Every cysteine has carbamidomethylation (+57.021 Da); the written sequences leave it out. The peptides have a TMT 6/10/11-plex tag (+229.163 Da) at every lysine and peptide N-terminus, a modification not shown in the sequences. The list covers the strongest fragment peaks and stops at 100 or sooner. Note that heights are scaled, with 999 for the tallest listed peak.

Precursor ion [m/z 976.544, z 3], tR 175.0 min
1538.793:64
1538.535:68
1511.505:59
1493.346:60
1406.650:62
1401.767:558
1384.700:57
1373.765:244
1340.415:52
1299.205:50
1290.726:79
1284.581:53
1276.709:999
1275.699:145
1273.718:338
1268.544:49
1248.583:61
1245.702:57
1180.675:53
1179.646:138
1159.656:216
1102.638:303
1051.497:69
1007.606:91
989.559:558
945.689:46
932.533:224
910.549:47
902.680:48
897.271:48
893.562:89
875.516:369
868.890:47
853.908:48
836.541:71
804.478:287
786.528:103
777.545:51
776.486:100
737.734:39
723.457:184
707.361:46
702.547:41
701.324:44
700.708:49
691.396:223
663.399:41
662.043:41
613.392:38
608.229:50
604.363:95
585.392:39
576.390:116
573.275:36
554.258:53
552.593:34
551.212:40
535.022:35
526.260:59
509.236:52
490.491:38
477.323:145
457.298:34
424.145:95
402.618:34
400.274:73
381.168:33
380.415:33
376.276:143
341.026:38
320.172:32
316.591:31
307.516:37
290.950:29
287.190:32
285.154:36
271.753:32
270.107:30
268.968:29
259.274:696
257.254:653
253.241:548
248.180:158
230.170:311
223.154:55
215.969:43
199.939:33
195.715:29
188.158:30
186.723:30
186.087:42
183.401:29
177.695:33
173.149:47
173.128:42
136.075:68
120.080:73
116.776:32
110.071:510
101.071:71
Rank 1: GLGFSIAGGIGNQHIPGDNGIFVTK [high, 99%]
Formula: C127[13C]8H213N33[15N]2O37; Calculated monoisotopic mass: 2926.6071 Da; Intensity explained: 57%; Bonds covered: 22 of 24; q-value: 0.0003; Protein: Disks large protein 1 (MGAL_10B041582, A0A8B6ENN7); Species: Mytilus galloprovincialis; Observed mass: 2926.610 Da; Order taken from the database: H14-I15, G17-D18
Ions assigned: 1276.71 = y10 | 989.56 = b9 | 1401.77 = b13 | 110.07 = imm H | 875.52 = b7 | 1273.72 = b12 | 230.17 = tag ion | 1102.64 = b10 | 804.48 = b6 | 1373.77 = a13 | 932.53 = b8 | 691.40 = b5 | 1159.66 = b11 | 723.46 = y4 | 477.32 = y2 | 376.28 = y1 | 1179.65 = y9 | 576.39 = y3 | 776.49 = a6 | 604.36 = b4 | 1007.61 = y7 | 893.56 = y6 | 400.27 = b2 | 120.08 = imm F | 836.54 = y5 | 101.07 = imm Q | 554.26 = internal PGDNGI | 186.09 = internal AGG | 663.40 = a5 | 285.15 = internal IGN | 457.30 = b3 | 287.19 = b1 | 270.11 = internal PGD

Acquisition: Sample: Mytilus galloprovincialis. Mediterranean mussels were exposed for 7 and 28 days to seawater (control), an acetone solvent control, or 10 µg/L of the flame retardant TDCPP, and their gill proteomes were compared. Gill protein pools from the six treatments were labelled with TMT 6-plex, with one pool per treatment in each of three multiplexed experiments. Each experiment was split into eight high-pH reversed-phase fractions. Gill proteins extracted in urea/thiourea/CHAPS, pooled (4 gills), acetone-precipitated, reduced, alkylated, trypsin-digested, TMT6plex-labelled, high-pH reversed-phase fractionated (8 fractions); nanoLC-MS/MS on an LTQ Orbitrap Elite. Proteins were proteolysed with trypsin. The data come from LTQ Orbitrap Elite.